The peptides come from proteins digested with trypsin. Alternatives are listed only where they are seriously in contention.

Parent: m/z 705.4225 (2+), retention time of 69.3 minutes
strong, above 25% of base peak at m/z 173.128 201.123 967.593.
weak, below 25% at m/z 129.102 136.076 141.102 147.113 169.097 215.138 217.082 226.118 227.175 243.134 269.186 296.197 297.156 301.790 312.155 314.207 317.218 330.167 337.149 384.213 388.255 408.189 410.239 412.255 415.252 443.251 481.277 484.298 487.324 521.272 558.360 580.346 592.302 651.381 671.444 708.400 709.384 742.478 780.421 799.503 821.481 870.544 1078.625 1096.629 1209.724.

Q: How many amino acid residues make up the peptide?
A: 15 amino acid residues.

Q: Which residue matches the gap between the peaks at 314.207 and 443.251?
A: Gap of 129.044 observed, consistent with residue mass 129.043 for glutamate (E).

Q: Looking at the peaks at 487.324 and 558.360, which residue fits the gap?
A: They sit 71.036 apart, and that matches alanine (A) (residue mass 71.037).

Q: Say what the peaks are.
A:
147.11 y1
317.22 y3
388.26 y4
487.32 y5
558.36 y6
671.44 y7
742.48 y8
799.50 y9
870.54 y10
967.59 y11
484.30 y11++
1096.63 y12
1209.72 y13
201.12 b2
314.21 b3
443.25 b4
129.10 y1-H2O
1078.63 y12-H2O
296.20 b3-H2O
173.13 a2
415.25 a4
141.10 internal PA-CO
169.10 internal PA
215.14 internal IE-CO
226.12 internal PAG
227.18 internal II
243.13 internal IE
297.16 internal PAGA
410.24 internal PAGAL
481.28 internal PAGALA

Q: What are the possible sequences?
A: SIIEPAGALAVAGLK
How sure: almost certain, 99%

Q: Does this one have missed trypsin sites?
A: No, none.

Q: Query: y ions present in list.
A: y1, y3, y4, y5, y6, y7, y8, y9, y10, y11, y12 and y13.

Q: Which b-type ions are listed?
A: b2, b3 and b4.